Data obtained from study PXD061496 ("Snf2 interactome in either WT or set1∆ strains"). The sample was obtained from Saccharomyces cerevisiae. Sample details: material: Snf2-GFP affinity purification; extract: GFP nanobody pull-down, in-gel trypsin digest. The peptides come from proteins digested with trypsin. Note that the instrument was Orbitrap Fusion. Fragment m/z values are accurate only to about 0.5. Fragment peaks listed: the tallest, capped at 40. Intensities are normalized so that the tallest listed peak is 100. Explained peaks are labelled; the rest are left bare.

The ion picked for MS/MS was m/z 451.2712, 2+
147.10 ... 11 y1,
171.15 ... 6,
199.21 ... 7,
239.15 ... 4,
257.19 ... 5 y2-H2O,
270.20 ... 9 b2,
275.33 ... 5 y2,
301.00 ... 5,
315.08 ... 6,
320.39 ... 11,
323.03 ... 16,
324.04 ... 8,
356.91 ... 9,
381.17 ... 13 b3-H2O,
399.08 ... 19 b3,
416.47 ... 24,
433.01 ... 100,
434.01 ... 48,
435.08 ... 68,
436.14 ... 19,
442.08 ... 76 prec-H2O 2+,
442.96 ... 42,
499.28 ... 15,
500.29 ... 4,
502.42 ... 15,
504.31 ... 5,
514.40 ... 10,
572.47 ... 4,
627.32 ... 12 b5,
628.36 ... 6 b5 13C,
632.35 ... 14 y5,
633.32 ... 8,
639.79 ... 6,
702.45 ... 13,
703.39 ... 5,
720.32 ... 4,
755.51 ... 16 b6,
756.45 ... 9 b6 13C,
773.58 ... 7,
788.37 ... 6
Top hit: (fo)-IKEDIKK
Posterior probability: 0.80
Runners-up: IK(fo)EDIKK - 0.05
Positional isomers that this scan does not fully resolve.
Protein: Transcription regulatory protein SNF2 (SNF2, P22082); Residues: 751-757; Protein's organism: Saccharomyces cerevisiae; Neutral mass: 900.528 Da